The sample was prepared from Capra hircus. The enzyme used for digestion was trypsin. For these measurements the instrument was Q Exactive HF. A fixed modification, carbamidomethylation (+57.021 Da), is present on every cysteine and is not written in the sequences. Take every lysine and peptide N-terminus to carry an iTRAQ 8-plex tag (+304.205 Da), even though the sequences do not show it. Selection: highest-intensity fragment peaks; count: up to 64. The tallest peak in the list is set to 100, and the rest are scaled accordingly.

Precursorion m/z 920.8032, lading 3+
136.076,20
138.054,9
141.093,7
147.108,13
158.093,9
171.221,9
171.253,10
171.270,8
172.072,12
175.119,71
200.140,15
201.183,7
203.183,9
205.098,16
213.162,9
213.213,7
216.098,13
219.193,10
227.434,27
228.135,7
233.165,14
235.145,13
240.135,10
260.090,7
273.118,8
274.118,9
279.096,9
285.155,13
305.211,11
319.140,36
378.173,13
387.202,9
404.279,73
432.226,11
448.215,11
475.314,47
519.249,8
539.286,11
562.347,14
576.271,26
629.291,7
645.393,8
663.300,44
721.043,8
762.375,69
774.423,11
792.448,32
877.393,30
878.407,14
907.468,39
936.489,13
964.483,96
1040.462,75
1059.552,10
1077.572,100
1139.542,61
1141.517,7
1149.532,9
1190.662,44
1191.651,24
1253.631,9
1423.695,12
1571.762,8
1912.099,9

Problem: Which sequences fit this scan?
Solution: VASTEN(+0.98)GIIFGNIVYDVSGAASDR (high)

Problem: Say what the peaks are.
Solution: 136.076 = imm Y | 158.093 = y1-NH3 | 172.072 = int GN | 175.119 = y1 | 200.140 = int NI-CO | 205.098 = int FG | 216.098 = y4-NH3++ | 228.135 = int NI | 273.118 = y2-NH3 | 279.096 = int YD | 285.155 = int GNI | 305.211 = tag ion | 319.140 = int FGN | 404.279 = b1 | 432.226 = int IFGN | 448.215 = y4 | 475.314 = b2 | 519.249 = y5 | 562.347 = b3 | 576.271 = y6 | 645.393 = b4-H2O | 663.300 = y7 | 762.375 = y8 | 774.423 = b5-H2O | 792.448 = b5 | 877.393 = y9 | 907.468 = b6 | 936.489 = a7 | 964.483 = b7 | 1040.462 = y10 | 1059.552 = b8-H2O | 1077.572 = b8 | 1139.542 = y11 | 1190.662 = b9 | 1423.695 = y14

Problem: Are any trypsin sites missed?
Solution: It has none.

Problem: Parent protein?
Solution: Coatomer subunit beta (COPB1, A0A452EUP0), residues 791 to 814.

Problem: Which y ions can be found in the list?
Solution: y1, y4, y5, y6, y7, y8, y9, y10, y11 and y14.

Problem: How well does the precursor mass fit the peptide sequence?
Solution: Theoretical m/z = 920.8046, thus error = -1.6 ppm.